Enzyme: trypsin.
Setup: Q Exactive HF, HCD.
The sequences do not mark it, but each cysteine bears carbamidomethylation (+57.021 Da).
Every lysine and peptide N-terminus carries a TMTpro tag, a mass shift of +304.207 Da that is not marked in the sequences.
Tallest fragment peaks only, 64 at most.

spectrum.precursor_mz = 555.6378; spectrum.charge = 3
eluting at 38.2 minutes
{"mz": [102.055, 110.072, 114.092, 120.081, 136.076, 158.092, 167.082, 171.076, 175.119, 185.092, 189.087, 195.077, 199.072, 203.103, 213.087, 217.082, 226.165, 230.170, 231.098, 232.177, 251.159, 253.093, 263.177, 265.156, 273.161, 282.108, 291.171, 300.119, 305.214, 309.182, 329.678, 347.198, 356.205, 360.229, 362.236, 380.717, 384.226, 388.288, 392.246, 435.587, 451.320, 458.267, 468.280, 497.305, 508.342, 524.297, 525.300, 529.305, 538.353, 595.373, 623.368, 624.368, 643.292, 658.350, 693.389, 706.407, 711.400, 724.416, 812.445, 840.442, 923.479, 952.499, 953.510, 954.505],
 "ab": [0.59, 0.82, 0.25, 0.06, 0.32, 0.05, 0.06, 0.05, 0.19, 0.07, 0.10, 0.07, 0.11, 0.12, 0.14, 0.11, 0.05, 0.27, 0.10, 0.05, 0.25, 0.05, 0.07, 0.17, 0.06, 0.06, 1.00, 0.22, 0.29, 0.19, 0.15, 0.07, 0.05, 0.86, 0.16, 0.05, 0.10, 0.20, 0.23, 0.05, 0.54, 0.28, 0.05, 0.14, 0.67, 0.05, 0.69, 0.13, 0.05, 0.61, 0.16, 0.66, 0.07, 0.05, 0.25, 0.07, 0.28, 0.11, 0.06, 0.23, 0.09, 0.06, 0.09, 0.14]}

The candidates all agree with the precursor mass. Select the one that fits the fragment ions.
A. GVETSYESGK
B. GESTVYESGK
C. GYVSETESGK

Choice C (GYVSETESGK). The counts of b and y ions that match are 6 for A, 6 for B and 11 for C.

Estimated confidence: very strong
Assignments:
ion	m/z
imm. E	102.06
imm. Y	136.08
y1++	226.17
intact tag	305.21
b1+	362.24
y1+	451.32
a2+	497.31
y2+	508.34
b2+	525.30
y3+	595.37
b3+	624.37
b4-H2O+	693.39
y4-H2O+	706.41
b4+	711.40
y4+	724.42
a5+	812.45
b5+	840.44
b6-H2O+	923.48
y6+	954.51